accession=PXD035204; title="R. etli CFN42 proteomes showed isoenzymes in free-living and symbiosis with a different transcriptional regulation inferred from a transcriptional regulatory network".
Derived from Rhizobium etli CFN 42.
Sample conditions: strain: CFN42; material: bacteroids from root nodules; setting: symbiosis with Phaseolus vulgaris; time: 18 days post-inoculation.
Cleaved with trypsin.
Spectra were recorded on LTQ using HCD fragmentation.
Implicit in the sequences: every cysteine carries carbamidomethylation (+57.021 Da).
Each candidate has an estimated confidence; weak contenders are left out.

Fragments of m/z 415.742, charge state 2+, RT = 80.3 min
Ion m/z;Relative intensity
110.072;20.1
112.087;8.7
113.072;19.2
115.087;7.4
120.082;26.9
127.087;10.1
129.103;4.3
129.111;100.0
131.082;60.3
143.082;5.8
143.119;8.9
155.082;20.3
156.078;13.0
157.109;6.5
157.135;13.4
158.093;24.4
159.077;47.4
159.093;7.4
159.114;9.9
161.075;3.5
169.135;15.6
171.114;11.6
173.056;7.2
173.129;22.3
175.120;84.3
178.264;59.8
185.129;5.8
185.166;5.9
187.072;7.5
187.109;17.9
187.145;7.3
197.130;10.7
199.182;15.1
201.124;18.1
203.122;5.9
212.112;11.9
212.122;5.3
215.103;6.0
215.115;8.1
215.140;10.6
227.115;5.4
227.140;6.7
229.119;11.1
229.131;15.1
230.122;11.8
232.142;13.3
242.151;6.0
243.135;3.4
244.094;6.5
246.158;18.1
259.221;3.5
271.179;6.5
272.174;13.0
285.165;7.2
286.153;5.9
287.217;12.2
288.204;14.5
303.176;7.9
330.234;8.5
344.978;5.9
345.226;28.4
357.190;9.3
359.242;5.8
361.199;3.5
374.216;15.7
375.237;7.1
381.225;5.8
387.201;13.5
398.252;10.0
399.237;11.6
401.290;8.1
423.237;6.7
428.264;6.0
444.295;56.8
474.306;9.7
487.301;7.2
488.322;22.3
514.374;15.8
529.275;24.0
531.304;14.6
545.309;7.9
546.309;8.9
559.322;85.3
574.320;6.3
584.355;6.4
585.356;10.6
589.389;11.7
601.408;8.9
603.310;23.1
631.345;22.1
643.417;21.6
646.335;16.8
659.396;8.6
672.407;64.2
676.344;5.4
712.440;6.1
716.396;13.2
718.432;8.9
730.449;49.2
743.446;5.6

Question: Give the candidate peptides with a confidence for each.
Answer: SALDVIGR
Probability correct: 0.99
Alternative assignments: n/a

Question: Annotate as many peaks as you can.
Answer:
  559.322 y5
  175.120 y1
  672.407 y6
  131.082 a2
  444.295 y4
  159.077 b2
  345.226 y3
  158.093 y1-NH3
  232.142 y2
  112.087 Imm-R-NH3
  215.115 y2-NH3
  157.109 y1-H2O
  743.446 y7

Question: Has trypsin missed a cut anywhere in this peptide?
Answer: None present.

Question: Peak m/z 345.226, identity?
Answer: Assignment for m/z 345.226: y3, i.e. the last 3 residues (IGR), charge 1+.

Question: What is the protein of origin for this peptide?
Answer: Efflux pump membrane transporter (RHE_CH03412, Q2K4R7), residues 307 to 314.

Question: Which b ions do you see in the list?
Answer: b2.